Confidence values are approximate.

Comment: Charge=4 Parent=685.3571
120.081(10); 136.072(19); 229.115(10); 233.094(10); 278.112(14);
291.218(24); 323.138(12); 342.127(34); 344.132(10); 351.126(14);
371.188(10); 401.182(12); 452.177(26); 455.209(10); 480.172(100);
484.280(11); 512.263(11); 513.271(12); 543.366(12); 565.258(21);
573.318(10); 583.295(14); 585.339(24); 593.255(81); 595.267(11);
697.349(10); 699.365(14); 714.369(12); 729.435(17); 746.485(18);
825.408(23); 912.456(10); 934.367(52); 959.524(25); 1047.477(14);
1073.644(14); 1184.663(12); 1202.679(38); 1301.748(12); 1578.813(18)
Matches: {"(+144.10)-GC(+45.99)EIPEDLLYNVENNVWLRK(+144.10)": 0.99}
Modifications: an iTRAQ 4-plex tag on the N-terminus, methylthio (MMTS) blocking on C2 and an iTRAQ 4-plex tag on K20
Elemental formula: C116[13C]6H192N30[15N]2O35S2
Calculated monoisotopic mass: 2737.3811 Da
Share of listed intensity explained: 57%
Backbone bonds with an ion: 10 of 19
Organism: Acidithiobacillus ferrooxidans
Residues the ladder does not order: G1-C2, P5-D7, L9-N11, N14-V16, W17-R19
Fragment annotation: internal YN = 278.112, y1 = 291.218, a2 = 323.138, b2 = 351.126, a3 = 452.177, b3 = 480.172, y3-NH3 = 543.366, a4 = 565.258, b4 = 593.255, y4 = 746.485, b7 = 934.367, b8 = 1047.477, y7 = 1073.644, y8-H2O = 1184.663, y8 = 1202.679, y9 = 1301.748

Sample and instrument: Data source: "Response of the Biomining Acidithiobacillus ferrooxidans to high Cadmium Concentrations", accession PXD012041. The sample was obtained from Acidithiobacillus ferrooxidans ATCC 53993. Conditions of this sample: strain: ATCC 53993; material: cells; itraq mix: control (114), adapted to 100 mM CdSO4 (115), 60 min shock in 75 mM CdSO4 (116). The proteins underwent trypsin digestion. Which instrument? TripleTOF 5600.